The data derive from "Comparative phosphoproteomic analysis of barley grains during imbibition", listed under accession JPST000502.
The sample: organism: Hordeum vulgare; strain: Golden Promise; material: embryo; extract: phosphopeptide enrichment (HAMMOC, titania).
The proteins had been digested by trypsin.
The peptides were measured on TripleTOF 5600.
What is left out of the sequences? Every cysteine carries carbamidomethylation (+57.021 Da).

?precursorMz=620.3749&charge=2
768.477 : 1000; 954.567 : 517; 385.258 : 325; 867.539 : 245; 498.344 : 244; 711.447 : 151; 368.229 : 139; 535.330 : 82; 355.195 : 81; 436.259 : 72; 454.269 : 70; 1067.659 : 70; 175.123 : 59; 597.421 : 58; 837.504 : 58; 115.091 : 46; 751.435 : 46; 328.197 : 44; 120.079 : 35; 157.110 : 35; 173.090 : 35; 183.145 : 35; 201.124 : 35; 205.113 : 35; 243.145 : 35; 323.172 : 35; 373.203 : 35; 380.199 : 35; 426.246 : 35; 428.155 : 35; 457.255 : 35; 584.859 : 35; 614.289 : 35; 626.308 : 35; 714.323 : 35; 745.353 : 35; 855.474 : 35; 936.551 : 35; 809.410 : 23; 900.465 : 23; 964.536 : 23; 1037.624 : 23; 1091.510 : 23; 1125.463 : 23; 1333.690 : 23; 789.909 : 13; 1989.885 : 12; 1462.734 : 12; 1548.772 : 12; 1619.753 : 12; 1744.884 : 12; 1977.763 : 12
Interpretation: ATLSVGNVLPLR
Confidence: almost certain
Lower-ranked matches: nothing close
Modifications: none; Molecular formula: C55H98N16O16; Precursor error: +0.5 ppm; Share of listed intensity explained: 74%; Backbone bonds with an ion: 8 of 11; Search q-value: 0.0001; Residues the ladder does not order: N7-V8, P10-R12
Assignments: 157.110 [y1-18] | 173.090 [b2] | 201.124 [internal LS] | 355.195 [b4-18] | 368.229 [y3-17] | 373.203 [b4] | 385.258 [y3] | 454.269 [b5-18] | 498.344 [y4] | 584.859 [y11(2+)] | 626.308 [b7-17] | 711.447 [y6] | 751.435 [y7-17] | 768.477 [y7] | 867.539 [y8] | 936.551 [y9-18] | 954.567 [y9] | 1067.659 [y10]